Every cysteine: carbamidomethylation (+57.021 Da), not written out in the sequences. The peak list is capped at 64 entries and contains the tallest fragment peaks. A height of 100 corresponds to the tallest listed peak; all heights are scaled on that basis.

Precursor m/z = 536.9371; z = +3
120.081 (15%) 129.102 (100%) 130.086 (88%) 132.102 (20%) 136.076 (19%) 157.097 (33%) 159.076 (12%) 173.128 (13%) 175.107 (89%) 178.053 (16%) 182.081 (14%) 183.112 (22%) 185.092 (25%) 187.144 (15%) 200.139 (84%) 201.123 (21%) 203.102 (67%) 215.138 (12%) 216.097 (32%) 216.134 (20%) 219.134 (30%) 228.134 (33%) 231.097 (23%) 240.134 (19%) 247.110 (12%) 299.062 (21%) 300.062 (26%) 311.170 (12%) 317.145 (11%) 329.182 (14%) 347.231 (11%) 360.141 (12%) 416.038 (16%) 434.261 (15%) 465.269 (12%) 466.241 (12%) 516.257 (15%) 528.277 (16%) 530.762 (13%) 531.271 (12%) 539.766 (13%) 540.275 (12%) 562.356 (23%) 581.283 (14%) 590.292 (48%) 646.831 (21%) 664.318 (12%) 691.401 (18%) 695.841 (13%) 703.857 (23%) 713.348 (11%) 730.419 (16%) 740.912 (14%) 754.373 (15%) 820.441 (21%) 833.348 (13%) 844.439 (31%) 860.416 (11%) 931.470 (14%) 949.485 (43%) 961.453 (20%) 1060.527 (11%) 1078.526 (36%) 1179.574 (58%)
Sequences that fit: {"TTNLTEEEEKSKSL": "near certain"}
Mods: none
Protein match: Myosin-9 (MYH9, P35579)
Protein's organism: Homo sapiens
Precursor neutral mass: 1607.789 Da
Identified fragments: y1 at 132.102, a2 at 175.107, b2-H2O at 185.092, LT-CO internal at 187.144, NL-CO internal at 200.139, y2-H2O at 201.123, b2 at 203.102, LT internal at 215.138, TN internal at 216.097, KS internal at 216.134, y2 at 219.134, NL internal at 228.134, TE internal at 231.097, TNL-H2O internal at 311.170, b3 at 317.145, TNL internal at 329.182, y3 at 347.231, TEE internal at 360.141, y4 at 434.261, y8-H2O 2+ at 466.241, y9-H2O 2+ at 530.762, y9 2+ at 539.766, y5 at 562.356, y10-H2O 2+ at 581.283, y10 2+ at 590.292, y11 2+ at 646.831, y6 at 691.401, b12 2+ at 695.841, y12 2+ at 703.857, y13 2+ at 754.373, y7 at 820.441, y8-H2O at 931.470, y8 at 949.485, y9 at 1078.526, y10 at 1179.574

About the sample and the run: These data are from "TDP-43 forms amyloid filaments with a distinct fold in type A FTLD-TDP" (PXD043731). Species of origin: Homo sapiens. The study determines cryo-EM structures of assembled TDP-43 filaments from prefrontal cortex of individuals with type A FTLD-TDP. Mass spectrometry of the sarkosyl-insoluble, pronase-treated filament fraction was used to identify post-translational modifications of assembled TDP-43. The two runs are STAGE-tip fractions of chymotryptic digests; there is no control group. The sample was digested using chymotrypsin. Tandem mass spectra were obtained on Orbitrap Eclipse by means of HCD fragmentation.